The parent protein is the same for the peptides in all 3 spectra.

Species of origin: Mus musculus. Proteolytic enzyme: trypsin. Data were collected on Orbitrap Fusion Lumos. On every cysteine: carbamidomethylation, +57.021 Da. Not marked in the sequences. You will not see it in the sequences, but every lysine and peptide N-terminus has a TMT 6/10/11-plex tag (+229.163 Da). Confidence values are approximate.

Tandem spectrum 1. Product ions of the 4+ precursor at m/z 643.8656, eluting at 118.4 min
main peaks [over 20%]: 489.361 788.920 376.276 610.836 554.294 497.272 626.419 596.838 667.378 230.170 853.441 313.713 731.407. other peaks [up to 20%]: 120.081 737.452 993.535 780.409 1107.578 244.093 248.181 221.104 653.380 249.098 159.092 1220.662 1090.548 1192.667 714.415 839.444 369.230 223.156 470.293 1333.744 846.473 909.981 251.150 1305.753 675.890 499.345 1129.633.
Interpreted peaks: y1 376.276, y2 489.361, y3 626.419, y3²⁺ 313.713, b6 993.535, b6²⁺ 497.272, b7 1107.578, b7²⁺ 554.294, b8 1220.662, b8²⁺ 610.836, b9 1333.744, b9²⁺ 667.378, b10²⁺ 731.407, b11²⁺ 788.920, b12²⁺ 853.441, b13²⁺ 909.981, y4-NH3 737.452, y4-NH3²⁺ 369.230, b2-NH3 470.293, b4-NH3 714.415, b7-NH3 1090.548, b11-NH3²⁺ 780.409, a8 1192.667, a9 1305.753, int HL-CO 223.156, int QD 244.093, int HL 251.150, immonium F 120.081, tag ion 230.170
Peptide: TRPFFDNLLQDELQHLK
Estimated probability: 0.99

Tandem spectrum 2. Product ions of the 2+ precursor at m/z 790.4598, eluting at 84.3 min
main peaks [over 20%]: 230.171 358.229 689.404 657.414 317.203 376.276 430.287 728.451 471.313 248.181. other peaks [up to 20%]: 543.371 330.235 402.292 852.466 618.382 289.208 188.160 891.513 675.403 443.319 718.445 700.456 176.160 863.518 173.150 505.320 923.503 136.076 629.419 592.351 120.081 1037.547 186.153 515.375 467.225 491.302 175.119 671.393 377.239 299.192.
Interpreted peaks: y1 376.276, y2 505.320, y3 592.351, y4 689.404, y5 852.466, y6 923.503, y7 1037.547, b1 317.203, b2 430.287, b3 543.371, b4 657.414, b5 728.451, b6 891.513, y4-H2O 671.393, a1 289.208, a2 402.292, a3 515.375, a4 629.419, a5 700.456, a6 863.518, immonium Y 136.076, tag ion 230.171
Peptide: SILNAYPSEK
Estimated probability: 0.99

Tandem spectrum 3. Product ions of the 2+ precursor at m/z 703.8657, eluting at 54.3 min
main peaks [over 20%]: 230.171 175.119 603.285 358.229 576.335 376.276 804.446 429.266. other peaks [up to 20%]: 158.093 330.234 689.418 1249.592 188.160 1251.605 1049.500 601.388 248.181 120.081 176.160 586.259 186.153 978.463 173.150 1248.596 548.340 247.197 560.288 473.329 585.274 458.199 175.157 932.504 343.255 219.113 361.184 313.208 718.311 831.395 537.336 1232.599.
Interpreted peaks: y1 175.119, y3 361.184, y5 603.285, y6 718.311, y7 831.395, y8 978.463, y9 1049.500, b1 358.229, b2 429.266, b3 576.335, b4 689.418, b5 804.446, b6 932.504, y1-NH3 158.093, y4-NH3 458.199, y5-H2O 585.274, y5-NH3 586.259, a1 330.234, a3 548.340, int AF 219.113, immonium F 120.081, tag ion 230.171
Peptide: QAFLDQNADR
Estimated probability: 0.99

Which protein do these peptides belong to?
Sacsin (Sacs, Q9JLC8).